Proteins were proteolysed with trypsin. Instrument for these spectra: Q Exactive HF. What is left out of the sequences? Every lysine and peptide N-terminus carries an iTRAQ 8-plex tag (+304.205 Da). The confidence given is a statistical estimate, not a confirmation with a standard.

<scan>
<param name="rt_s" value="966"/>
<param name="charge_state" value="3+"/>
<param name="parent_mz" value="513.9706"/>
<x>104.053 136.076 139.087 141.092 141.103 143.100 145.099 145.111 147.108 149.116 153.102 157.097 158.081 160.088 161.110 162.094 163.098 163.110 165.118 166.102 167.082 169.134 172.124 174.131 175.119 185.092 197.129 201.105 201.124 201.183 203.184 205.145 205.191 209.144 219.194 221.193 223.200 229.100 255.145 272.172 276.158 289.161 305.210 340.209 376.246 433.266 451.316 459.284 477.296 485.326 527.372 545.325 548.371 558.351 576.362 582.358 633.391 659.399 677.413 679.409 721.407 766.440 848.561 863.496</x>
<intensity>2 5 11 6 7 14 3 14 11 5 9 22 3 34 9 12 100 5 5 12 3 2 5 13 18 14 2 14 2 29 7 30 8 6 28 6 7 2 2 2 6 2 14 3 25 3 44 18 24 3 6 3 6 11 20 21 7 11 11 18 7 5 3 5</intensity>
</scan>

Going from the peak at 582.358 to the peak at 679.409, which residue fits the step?
Gap: 97.051 | Match: proline (P) | Residue mass: 97.053

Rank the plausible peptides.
{"ATVTPSPMK": "near certain"}

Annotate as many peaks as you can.
104.053 is Imm-M, 305.210 is cleaved tag, 340.209 is y3^2+, 376.246 is b1, 451.316 is y1, 459.284 is b2-H2O, 477.296 is b2, 548.371 is a3, 558.351 is b3-H2O, 576.362 is b3, 582.358 is y2, 659.399 is b4-H2O, 677.413 is b4, 679.409 is y3, 766.440 is y4, 863.496 is y5

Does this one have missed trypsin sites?
Missed sites: 0.